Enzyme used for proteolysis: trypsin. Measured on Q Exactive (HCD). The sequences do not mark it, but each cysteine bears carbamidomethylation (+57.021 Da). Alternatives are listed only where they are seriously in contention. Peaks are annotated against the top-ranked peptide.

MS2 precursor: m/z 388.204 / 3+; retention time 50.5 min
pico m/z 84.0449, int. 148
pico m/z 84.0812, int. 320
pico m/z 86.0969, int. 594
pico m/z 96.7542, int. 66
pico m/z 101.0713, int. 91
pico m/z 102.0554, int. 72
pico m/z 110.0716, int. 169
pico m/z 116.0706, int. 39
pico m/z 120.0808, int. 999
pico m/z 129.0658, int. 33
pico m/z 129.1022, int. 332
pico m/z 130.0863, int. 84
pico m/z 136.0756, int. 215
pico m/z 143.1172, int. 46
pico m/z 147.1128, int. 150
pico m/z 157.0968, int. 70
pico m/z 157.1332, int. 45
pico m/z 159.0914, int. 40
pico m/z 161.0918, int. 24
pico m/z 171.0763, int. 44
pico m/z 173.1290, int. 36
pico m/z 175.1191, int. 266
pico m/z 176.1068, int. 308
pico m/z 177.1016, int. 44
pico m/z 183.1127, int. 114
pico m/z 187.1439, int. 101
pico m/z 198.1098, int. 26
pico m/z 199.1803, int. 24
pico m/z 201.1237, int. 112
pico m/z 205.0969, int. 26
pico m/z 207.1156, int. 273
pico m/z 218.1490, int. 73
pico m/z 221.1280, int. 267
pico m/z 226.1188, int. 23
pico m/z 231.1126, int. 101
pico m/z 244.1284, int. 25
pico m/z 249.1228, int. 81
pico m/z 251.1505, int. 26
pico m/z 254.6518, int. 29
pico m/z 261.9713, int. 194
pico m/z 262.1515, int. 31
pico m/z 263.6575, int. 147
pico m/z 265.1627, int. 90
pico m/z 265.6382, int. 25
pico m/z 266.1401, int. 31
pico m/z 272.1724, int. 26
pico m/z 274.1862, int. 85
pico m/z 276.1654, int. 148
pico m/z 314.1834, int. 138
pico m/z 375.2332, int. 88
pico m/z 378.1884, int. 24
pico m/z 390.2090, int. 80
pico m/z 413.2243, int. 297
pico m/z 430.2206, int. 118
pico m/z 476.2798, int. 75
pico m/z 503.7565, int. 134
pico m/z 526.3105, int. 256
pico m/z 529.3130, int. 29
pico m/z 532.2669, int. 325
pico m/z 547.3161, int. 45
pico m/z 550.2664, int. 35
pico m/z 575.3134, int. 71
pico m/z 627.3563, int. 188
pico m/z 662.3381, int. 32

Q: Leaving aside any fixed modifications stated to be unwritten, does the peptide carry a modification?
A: Negative.

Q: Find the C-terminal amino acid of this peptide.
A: R, arginine.

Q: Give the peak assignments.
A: 175.1191 y1, 272.1724 y2, 529.3130 y4, 265.1627 y4^2+, 430.2206 y7^2+, 503.7565 y8^2+, 532.2669 y9^2+, 157.0968 b2, 378.1884 y6-17^2+, 129.1022 a2, 276.1654 a3, 84.0449 immonium E-18, 102.0554 immonium E, 120.0808 immonium F

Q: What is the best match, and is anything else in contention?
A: VGFSNETRPR
ID confidence: 99%
Alternatives: none found

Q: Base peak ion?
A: The m/z 120.0808 peak is immonium F, meaning the immonium ion of phenylalanine.

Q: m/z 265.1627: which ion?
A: m/z 265.1627: y4^2+, the last 4 residues (TRPR), charge 2+.